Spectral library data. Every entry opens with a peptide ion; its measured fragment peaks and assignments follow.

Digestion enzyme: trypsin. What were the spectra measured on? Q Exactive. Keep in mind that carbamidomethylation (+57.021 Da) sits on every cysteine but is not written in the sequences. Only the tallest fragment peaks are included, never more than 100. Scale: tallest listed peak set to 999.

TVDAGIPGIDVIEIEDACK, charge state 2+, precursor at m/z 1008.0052
101.070	26	?
112.080	70	?
128.107	24	?
137.945	24	?
143.118	37	?
147.113	25	y1
155.082	116	int(PG)
159.077	42	int(DA-CO)
173.129	277	a2
180.308	21	?
181.575	23	?
184.036	23	?
187.071	127	int(DA)
197.129	23	?
201.123	108	b2
213.160	22	int(VI)
215.140	24	int(IE-CO)
218.921	25	?
240.172	35	?
241.191	48	?
243.136	31	int(IE)
244.093	264	int(DAG)
257.196	32	?
268.166	50	int(GIP)
272.161	33	?
286.140	27	int(VDA)
298.141	28	b3-H2O
307.144	132	y2
316.151	260	b3
325.188	51	int(GIPG)
327.129	245	?
328.186	35	int(IDV)
343.199	23	?
345.139	61	?
357.176	41	int(DAGI)
365.183	51	?
369.176	41	b4-H2O
371.154	43	?
378.179	70	y3
383.191	303	int(PGID)
384.208	55	?
387.188	27	b4
399.187	38	?
411.086	25	?
426.199	357	b5-H2O
440.215	113	?
444.211	189	b5
454.268	39	?
455.248	50	?
457.230	39	int(DVIE)
458.225	112	?
482.261	248	int(PGIDV)
493.209	96	y4
512.281	39	?
529.297	44	?
539.282	40	b6-H2O
567.351	51	?
595.346	110	int(PGIDVI)
622.247	146	y5
657.357	89	?
658.446	31	?
724.385	285	?
735.327	136	y6
826.539	39	?
864.372	231	y7
977.458	43	y8
1077.519	51	?
1081.542	85	?
1458.719	999	y13
1460.681	245	?
1571.671	52	?
Reliability: almost certain

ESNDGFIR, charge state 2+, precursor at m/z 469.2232
102.054	291	a1
103.055	26	?
110.072	99	?
112.087	30	immonium R-NH3
112.205	77	?
120.081	999	immonium F
126.055	309	?
129.066	65	?
129.103	271	?
130.086	160	?
133.043	76	?
136.076	227	?
141.066	52	?
147.113	185	?
156.112	34	?
158.092	37	y1-NH3
158.536	29	?
171.077	290	?
171.094	53	?
175.119	674	y1
181.060	47	?
184.072	69	?
189.087	72	a2
191.118	125	?
197.129	264	?
199.071	159	b2-H2O
201.124	31	?
203.086	31	?
207.098	41	?
215.139	254	?
216.098	56	?
217.081	56	b2
219.113	41	?
223.106	36	?
225.121	56	?
230.076	37	int(ND)
240.133	42	?
271.178	58	y2-NH3
275.173	35	?
287.100	44	int(NDG)
288.204	330	y2
295.105	58	?
311.175	34	?
313.116	43	b3-H2O
317.218	38	?
319.106	42	?
335.621	34	?
371.135	51	?
400.260	39	?
403.160	48	?
428.140	60	b4-H2O
435.272	55	y3
436.880	41	?
448.818	46	?
492.293	597	y4
529.295	47	?
607.317	203	y5
620.364	49	?
630.349	63	?
694.333	77	?
704.330	50	y6-NH3
721.367	235	y6
808.395	79	y7
Reliability: almost certain